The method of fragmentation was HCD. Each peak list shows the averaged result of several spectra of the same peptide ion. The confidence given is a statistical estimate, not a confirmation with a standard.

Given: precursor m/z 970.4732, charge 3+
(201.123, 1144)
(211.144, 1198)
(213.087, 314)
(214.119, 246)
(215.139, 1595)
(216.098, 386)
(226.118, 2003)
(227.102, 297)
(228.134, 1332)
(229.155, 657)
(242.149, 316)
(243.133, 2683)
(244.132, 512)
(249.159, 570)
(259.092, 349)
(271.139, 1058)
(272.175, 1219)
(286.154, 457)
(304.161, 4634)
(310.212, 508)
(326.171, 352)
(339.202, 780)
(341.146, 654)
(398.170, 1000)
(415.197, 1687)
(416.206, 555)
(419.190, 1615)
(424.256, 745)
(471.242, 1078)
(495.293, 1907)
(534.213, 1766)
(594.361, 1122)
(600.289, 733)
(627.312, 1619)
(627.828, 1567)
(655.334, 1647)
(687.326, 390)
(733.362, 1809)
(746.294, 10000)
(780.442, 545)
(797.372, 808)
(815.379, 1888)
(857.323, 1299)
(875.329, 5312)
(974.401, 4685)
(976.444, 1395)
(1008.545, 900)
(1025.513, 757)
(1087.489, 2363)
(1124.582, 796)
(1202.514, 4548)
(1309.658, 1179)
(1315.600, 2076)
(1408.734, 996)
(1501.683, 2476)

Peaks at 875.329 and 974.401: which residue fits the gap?
The distance between the peaks is 99.072, which fits the residue mass of valine (V), 99.068.

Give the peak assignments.
* 304.161 = y2
* 419.190 = y3
* 534.213 = y4
* 746.294 = y6
* 875.329 = y7
* 974.401 = y8
* 1087.489 = y9
* 1202.514 = y10
* 1315.600 = y11
* 1501.683 = y12
* 243.133 = b2
* 471.242 = b4
* 600.289 = b5
* 687.326 = b6
* 815.379 = b7
* 1025.513 = b9
* 1124.582 = b10
* 1309.658 = b12
* 1408.734 = b13
* 286.154 = y2-H2O
* 857.323 = y7-H2O
* 797.372 = b7-H2O
* 215.139 = a2
* 211.144 = internal PL
* 213.087 = internal PD
* 214.119 = internal VN
* 216.098 = internal SQ
* 226.118 = internal QP
* 227.102 = internal EP
* 259.092 = internal EE
* 310.212 = internal PLV
* 326.171 = internal VEP
* 339.202 = internal QPL
* 415.197 = internal WID
* 424.256 = internal PLVN
* 495.293 = internal PLVNA
* 594.361 = internal PLVNAV
* 416.206 = internal WID isotope

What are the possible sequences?
1. LEVEESQPLVNAVWIDLVEPDDDER (0.99)